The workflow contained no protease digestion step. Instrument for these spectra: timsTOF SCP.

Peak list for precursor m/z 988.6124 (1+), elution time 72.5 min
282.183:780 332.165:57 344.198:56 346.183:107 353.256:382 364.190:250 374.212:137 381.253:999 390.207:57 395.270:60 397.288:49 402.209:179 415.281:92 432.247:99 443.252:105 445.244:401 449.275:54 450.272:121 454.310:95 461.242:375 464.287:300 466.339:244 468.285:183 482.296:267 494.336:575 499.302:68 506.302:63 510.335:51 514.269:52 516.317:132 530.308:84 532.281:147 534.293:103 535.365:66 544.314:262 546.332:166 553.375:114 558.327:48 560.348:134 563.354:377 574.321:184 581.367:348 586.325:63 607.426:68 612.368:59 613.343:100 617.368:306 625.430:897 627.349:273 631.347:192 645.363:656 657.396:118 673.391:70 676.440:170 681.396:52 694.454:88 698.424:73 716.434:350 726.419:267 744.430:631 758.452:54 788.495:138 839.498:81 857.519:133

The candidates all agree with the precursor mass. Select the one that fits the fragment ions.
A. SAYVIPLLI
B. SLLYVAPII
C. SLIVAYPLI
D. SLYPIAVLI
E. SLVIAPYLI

Choice D (SLYPIAVLI). In terms of matched b and y ions, the counts are 4 for A, 3 for B, 3 for C, 8 for D and 4 for E.

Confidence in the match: confident, 99%
Explained peaks: 625.430: y6 | 788.495: y7 +Y | 364.190: b3 +SLY | 461.242: b4 +P | 574.321: b5 +I | 645.363: b6 +A | 744.430: b7 +V | 857.519: b8 +L | 397.288: y4-H2O | 627.349: b6-H2O | 726.419: b7-H2O | 839.498: b8-H2O | 546.332: a5 | 617.368: a6 | 716.434: a7 | 282.183: int(PIA) | 374.212: int(LYP) | 381.253: int(PIAV) | 445.244: int(YPIA) | 494.336: int(PIAVL)